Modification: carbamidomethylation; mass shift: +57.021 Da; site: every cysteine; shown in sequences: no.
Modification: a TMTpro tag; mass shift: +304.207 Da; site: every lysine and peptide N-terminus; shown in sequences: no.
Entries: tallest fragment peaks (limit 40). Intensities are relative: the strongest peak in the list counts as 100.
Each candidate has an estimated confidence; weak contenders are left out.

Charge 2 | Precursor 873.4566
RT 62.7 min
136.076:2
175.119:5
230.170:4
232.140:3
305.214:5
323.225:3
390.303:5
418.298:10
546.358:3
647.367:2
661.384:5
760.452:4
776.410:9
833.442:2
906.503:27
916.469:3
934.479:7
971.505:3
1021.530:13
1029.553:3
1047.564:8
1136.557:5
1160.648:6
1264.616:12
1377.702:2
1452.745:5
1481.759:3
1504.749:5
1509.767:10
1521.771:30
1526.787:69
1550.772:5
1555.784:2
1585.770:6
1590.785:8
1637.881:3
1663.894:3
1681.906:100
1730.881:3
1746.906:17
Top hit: IQDDGTLLYTM[Oxidation]R
Reliability: 0.99
Mods: oxidation on M11; Formula: C69[13C]7H125N17[15N]2O25S; Precursor error: -0.2 ppm; Share of listed intensity explained: 30%; From protein: Gamma-aminobutyric acid receptor subunit alpha-2 (Gabra2, P23576); Location: 148-159; Protein's organism: Rattus norvegicus; Observed mass: 1744.899 Da; Order not shown by the fragments: G5-T6, Y9-M11
Labelled peaks: immonium Y at 136.076 | y1 at 175.119 | cleaved tag at 305.214 | a1 at 390.303 | b1 at 418.298 | b2 at 546.358 | b3 at 661.384 | b4 at 776.410 | y8-CH4SO at 906.503 | b6-H2O at 916.469 | b6 at 934.479 | y9-CH4SO at 1021.530 | b7-H2O at 1029.553 | b7 at 1047.564 | y10-CH4SO at 1136.557 | b8 at 1160.648 | y11-CH4SO at 1264.616

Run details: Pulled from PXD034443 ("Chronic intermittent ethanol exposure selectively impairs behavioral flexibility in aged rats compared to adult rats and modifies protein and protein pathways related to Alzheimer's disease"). This sample is of Rattus norvegicus origin. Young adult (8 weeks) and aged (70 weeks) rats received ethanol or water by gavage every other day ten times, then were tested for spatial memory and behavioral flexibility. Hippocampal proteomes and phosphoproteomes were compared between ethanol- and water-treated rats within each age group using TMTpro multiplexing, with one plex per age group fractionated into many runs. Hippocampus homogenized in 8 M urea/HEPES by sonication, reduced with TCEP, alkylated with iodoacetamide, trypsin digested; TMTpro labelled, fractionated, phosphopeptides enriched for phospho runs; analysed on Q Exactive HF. The protease here was trypsin. Note that the instrument was Q Exactive HF.